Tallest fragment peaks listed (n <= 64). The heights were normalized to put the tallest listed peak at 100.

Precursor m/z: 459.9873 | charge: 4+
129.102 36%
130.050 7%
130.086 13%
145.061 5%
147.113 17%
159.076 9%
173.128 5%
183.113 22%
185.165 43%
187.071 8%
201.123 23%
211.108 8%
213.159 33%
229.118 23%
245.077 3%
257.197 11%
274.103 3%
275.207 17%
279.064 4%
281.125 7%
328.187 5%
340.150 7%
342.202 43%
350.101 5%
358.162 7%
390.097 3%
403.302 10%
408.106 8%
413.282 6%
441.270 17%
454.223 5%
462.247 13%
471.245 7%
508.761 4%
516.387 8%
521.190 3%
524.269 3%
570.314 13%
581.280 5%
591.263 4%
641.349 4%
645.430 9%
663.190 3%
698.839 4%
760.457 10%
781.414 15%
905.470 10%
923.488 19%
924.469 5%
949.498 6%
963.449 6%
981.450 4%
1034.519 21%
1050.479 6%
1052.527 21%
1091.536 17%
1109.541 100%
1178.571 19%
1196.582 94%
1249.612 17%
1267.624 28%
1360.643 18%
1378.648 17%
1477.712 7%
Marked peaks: 147.113: y1, 275.207: y2, 403.302: y3, 516.387: y4, 645.430: y5, 760.457: y6, 923.488: y7, 462.247: y7++, 1052.527: y8, 1109.541: y9, 1196.582: y10, 1267.624: y11, 698.839: y12++, 213.159: b2, 342.202: b3, 441.270: b4, 570.314: b5, 641.349: b6, 129.102: y1-H2O, 130.086: y1-NH3, 257.197: y2-H2O, 905.470: y7-H2O, 1034.519: y8-H2O, 1091.536: y9-H2O, 1178.571: y10-H2O, 1249.612: y11-H2O, 1378.648: y12-H2O, 1477.712: y13-H2O, 185.165: a2, 145.061: SG internal, 159.076: AS internal, 187.071: GE internal, 201.123: VE-CO internal, 211.108: VE-H2O internal, 229.118: VE internal, 245.077: DE internal, 274.103: SGE internal, 279.064: M(+31.99)D internal, 328.187: VEV internal, 340.150: EVE-H2O internal, 350.101: GEM(+31.99) internal, 358.162: EVE internal, 390.097: EM(+31.99)D-H2O internal, 408.106: EM(+31.99)D internal, 521.190: M(+31.99)DEL internal
Proposed peptide: LVEVEASGEM(+31.99)DELKKK [90%]
Explained intensity: 85% | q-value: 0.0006 | From protein: histidine kinase (SMACR_00616, A0A8S8ZHC5) | Protein positions: 665-680 | Organism: Sordaria macrospora | Precursor neutral mass: 1835.920 Da | Residues whose order the peaks leave open: L1-V2

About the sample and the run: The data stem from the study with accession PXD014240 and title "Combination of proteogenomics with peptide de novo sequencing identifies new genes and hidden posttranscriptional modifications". Organism of origin: Sordaria macrospora. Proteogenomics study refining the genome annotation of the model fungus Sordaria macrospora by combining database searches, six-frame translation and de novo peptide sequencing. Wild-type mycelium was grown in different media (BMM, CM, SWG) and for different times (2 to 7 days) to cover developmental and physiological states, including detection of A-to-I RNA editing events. Recorded for this sample: strain: R19027 (wild type); genotype: wild type; genome: PRJNA391581; material: mycelium; time: 7 days; medium: BMM liquid medium; method: trypsin digestion, pH 8. Peptides were generated by digestion with trypsin.